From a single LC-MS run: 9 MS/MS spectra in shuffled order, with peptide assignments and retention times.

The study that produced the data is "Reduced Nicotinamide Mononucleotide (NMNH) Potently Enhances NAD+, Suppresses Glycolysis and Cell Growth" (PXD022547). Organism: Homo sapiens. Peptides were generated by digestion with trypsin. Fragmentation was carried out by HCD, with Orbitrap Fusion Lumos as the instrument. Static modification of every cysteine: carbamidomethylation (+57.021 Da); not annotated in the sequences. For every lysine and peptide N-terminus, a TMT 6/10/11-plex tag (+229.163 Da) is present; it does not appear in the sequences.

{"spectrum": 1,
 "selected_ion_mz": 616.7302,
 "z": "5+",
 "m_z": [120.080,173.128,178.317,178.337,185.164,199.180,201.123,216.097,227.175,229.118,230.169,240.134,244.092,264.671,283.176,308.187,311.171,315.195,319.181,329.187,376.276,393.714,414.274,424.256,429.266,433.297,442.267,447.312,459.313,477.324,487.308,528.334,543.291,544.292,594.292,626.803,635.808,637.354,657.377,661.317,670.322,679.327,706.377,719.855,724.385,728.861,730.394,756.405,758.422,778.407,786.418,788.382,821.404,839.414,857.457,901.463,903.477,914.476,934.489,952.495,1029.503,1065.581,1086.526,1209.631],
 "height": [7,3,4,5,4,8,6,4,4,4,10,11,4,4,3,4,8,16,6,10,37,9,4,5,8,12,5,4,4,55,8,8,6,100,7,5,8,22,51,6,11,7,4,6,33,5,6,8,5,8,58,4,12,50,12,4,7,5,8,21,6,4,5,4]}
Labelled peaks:
y1 +K 376.276
y2 +T 477.324
y3 +C 637.354
y3 2+ 319.181
y4 +S 724.385
y5 +D 839.414
y6 +L 952.495
y7 +L 1065.581
y9 +GS 1209.631
b2 +AQ 429.266
b3 +D 544.292
b4 +I 657.377
b5 +E 786.418
b6 +A 857.457
b7 +G 914.476
b8 +D 1029.503
b9 +G 1086.526
y2-H2O 459.313
y4-H2O 706.377
y5-H2O 821.404
y6-H2O 934.489
a5 758.422
int. SL-CO 173.128
int. II-CO 199.180
int. SL 201.123
int. AGS 216.097
int. II 227.175
int. DI 229.118
int. QD 244.092
whole tag 230.169
Top candidate: AQDIEAGDGTTSVVIIAGSLLDSCTK
Confidence: 99%
RT: 103.2 min

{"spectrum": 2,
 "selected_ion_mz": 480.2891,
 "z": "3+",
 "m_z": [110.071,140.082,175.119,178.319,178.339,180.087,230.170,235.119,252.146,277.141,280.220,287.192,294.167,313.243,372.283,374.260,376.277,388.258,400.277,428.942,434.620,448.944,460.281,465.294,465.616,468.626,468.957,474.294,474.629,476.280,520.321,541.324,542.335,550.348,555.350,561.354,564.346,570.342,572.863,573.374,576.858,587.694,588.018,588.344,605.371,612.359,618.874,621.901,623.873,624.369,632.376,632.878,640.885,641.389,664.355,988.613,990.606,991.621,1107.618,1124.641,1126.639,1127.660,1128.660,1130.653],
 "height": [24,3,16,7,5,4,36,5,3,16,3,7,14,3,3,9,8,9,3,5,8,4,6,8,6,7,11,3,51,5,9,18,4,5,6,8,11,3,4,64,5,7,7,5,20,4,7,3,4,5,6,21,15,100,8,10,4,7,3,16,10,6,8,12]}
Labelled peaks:
y1 +R 175.119
y6 664.355
b3 2+ +KTS 388.258
b5 2+ +PG 465.294
b7 2+ +PT 564.346
b8 2+ +H 632.878
y2-H2O 294.167
b8-H2O 2+ 623.873
b8-NH3 2+ 624.369
immonium H 110.071
whole tag 230.170
Top candidate: KTSPGPTHR
Confidence: 95%
RT: 17.6 min

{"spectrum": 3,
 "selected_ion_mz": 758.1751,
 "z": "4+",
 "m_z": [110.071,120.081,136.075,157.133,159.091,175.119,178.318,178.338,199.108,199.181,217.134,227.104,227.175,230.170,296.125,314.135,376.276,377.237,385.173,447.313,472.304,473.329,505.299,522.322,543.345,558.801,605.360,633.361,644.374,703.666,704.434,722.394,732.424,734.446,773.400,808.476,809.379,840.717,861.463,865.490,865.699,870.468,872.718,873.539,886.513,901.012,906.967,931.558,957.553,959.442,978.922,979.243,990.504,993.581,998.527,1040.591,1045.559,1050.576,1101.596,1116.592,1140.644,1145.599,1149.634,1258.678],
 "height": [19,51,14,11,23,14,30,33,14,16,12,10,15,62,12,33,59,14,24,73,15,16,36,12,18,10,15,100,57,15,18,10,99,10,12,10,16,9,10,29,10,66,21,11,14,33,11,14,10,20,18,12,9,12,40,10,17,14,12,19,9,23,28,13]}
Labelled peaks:
y1 +R 175.119
y6 644.374
y8 +PE 870.468
y10 +GA 998.527
y11 +F 1145.599
y12 +L 1258.678
y13 2+ +K 808.476
y14 2+ +N 865.490
y15 2+ +A 901.012
y16 2+ +L 957.553
y18 2+ +DA 1050.576
y20 2+ +PT 1149.634
b1 +F 377.237
b2 +Q 505.299
b3 +Q 633.361
b4 +V 732.424
b7 +PTD 1045.559
b8 +A 1116.592
b12 2+ 886.513
y20-H2O 2+ 1140.644
a3 605.360
a4 704.434
int. PT 199.108
int. PE 227.104
int. PTD-H2O 296.125
int. PTD 314.135
int. PTDA 385.173
int. ANK 543.345
immonium F 120.081
whole tag 230.170
Top candidate: FQQVPTDALANKLFGAPEPSTIAR
Confidence: 99%
RT: 85.8 min

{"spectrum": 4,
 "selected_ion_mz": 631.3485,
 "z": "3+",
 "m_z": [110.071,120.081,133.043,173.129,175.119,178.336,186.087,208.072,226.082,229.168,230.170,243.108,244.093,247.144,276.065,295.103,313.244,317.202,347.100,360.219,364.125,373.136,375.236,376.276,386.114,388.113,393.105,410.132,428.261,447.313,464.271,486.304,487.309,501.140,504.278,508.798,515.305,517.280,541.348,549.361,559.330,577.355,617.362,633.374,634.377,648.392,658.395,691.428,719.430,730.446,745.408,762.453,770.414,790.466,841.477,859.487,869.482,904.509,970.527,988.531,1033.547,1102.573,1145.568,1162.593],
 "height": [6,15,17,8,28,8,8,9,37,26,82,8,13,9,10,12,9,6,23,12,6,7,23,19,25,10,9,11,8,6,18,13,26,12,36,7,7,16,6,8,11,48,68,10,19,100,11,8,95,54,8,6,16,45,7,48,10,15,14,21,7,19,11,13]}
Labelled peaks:
y1 +R 175.119
y3 +SI 375.236
y4 +E 504.278
y5 +L 617.362
y6 +I 730.446
y7 +E 859.487
y8 +E 988.531
y9 +N 1102.573
b1 +S 317.202
b2 +F 464.271
b3 +L 577.355
b4 +A 648.392
b5 +A 719.430
b6 +A 790.466
b7 +N 904.509
b8 +E 1033.547
b9 +E 1162.593
y7-H2O 841.477
y8-H2O 970.527
b9-NH3 1145.568
a3 549.361
int. AN 186.087
int. NE-H2O 226.082
int. NE 244.093
int. NEE 373.136
immonium F 120.081
whole tag 230.170
Top candidate: SFLAAANEEILESIR
Confidence: 99%
RT: 90.5 min

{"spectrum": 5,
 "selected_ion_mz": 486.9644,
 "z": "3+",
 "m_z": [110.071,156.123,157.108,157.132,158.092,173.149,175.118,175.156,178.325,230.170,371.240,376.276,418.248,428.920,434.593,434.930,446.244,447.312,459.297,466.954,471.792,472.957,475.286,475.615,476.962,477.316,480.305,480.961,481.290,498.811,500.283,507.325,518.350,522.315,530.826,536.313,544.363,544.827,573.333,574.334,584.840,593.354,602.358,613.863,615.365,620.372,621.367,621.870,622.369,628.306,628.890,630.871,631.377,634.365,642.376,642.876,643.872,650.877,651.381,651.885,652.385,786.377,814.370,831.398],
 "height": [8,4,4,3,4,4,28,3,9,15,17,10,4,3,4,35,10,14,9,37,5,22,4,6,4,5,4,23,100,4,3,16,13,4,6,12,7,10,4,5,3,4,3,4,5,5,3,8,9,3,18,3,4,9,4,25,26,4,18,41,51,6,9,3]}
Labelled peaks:
y1 +R 175.118
y3 +PV 371.240
y4 +E 500.283
y6 2+ +KR 507.325
b2 +SE 446.244
b4 2+ +KR 480.305
b5 2+ +E 544.827
b6 2+ +P 593.354
y1-H2O 157.108
y1-NH3 158.092
y6-NH3 2+ 498.811
b4-NH3 2+ 471.792
b5-NH3 2+ 536.313
b6-NH3 2+ 584.840
a2 418.248
p-H2O 3+ 480.961
p-NH3 3+ 481.290
whole tag 230.170
Top candidate: SEKREPVR
Confidence: 98%
RT: 17.8 min

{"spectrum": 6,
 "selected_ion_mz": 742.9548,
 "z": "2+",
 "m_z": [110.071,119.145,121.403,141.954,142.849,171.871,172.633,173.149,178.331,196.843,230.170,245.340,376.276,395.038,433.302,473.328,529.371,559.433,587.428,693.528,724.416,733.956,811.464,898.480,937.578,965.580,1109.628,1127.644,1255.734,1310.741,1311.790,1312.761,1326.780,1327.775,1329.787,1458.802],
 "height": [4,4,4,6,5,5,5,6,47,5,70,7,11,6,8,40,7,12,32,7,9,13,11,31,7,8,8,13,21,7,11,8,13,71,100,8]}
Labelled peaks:
y1 +K 376.276
y2 +G 433.302
y5 +GFS 724.416
y6 +S 811.464
y7 +S 898.480
b1 +K 587.428
b5 965.580
b7 +SG 1109.628
a1 559.433
p-H2O 2+ 733.956
whole tag 230.170
Top candidate: KSSGFSGK
Confidence: 99%
RT: 28.1 min

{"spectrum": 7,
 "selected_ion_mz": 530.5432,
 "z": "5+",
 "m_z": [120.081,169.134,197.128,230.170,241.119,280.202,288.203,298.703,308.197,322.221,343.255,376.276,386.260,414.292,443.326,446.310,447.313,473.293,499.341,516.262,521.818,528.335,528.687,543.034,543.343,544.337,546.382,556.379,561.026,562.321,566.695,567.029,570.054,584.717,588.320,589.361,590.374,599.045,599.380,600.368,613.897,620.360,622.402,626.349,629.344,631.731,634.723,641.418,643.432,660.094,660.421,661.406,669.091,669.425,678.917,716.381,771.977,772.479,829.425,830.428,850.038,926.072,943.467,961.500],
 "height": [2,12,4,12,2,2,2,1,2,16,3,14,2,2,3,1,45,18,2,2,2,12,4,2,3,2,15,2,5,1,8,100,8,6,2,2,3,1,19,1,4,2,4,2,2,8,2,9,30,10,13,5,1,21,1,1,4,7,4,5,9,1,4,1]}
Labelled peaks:
y1 +K 376.276
y2 +A 447.313
y3 +V 546.382
y4 +P 643.432
y4 2+ 322.221
b1 +I 343.255
b2 +A 414.292
b3 +N 528.335
b4 +I 641.418
b6 2+ +LK 556.379
b7 2+ +D 613.897
b8 3+ +K 528.687
b9 2+ +D 850.038
b9 3+ 567.029
b10 3+ +P 599.380
b11 3+ +P 631.731
b12 3+ +I 669.425
int. PV-CO 169.134
int. PV 197.128
int. PPI 308.197
int. KD 473.293
int. DKD 588.320
whole tag 230.170
Top candidate: IANILKDKDPPIPVAK
Confidence: 99%
RT: 69.2 min

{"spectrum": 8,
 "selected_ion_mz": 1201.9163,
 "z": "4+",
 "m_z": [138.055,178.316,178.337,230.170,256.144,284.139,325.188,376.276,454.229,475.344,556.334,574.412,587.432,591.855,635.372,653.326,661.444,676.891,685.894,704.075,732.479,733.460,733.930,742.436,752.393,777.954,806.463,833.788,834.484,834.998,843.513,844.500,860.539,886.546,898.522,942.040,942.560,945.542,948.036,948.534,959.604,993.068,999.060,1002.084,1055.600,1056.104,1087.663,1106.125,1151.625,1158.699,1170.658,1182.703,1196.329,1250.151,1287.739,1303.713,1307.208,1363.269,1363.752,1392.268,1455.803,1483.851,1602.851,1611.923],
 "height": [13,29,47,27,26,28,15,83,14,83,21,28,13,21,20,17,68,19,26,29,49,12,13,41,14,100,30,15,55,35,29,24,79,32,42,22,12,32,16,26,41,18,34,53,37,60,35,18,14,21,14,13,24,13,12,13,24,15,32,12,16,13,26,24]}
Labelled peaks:
y1 +K 376.276
y2 +V 475.344
y3 +V 574.412
y4 +S 661.444
y5 +A 732.479
y6 +Q 860.539
y7 +V 959.604
y8 +Q 1087.663
y9 +A 1158.699
y10 +E 1287.739
y13 +PLN 1611.923
y13 2+ 806.463
y15 2+ +PW 948.036
b1 +K 587.432
b5 886.546
b7 2+ +PQ 556.334
b8 +A 1182.703
b8 2+ 591.855
b9 2+ +S 635.372
b10 2+ +T 685.894
b11 +L 1483.851
b11 2+ 742.436
b12 2+ +A 777.954
b13 2+ +L 834.484
b14 2+ +Q 898.522
b15 2+ +S 942.040
b16 2+ +N 999.060
b17 2+ +I 1055.600
b18 2+ +T 1106.125
b20 2+ +QC 1250.151
b22 2+ +LL 1363.269
b24 2+ +GQ 1455.803
y6-NH3 843.513
b10-H2O 2+ 676.891
b11-NH3 2+ 733.930
int. PW-CO 256.144
int. PW 284.139
int. PLN 325.188
int. PLNE 454.229
int. PLNEAQ 653.326
whole tag 230.170
y15 2+ isotope 948.534
b17 2+ isotope 1056.104
Top candidate: KGAGNPQASTLALQSNITQCLLGQPWPLNEAQVQASVVK
Confidence: 99%
RT: 98.4 min

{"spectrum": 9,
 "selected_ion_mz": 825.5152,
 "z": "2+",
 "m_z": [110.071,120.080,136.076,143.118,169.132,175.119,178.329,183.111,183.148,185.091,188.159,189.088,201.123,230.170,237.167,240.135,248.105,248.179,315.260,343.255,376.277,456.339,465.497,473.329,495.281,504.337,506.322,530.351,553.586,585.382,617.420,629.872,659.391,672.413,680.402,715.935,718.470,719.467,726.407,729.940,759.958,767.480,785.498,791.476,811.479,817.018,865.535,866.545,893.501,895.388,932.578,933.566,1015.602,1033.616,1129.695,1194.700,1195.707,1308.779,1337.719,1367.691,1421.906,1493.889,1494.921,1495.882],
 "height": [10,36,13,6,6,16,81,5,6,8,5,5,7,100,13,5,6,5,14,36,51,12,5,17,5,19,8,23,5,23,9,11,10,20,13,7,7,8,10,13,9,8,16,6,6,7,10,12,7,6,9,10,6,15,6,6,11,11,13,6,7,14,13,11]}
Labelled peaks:
y1 +K 376.277
y2 +Q 504.337
y3 +I 617.420
y4 +T 718.470
y5 +F 865.535
y8 +ESL 1194.700
b1 +L 343.255
b2 +I 456.339
b3 +E 585.382
b4 +S 672.413
b5 +L 785.498
b6 +F 932.578
b7 +T 1033.616
b5-H2O 767.480
b7-H2O 1015.602
a1 315.260
immonium F 120.080
whole tag 230.170
Top candidate: LIESLFTIQK
Confidence: 99%
RT: 92.0 min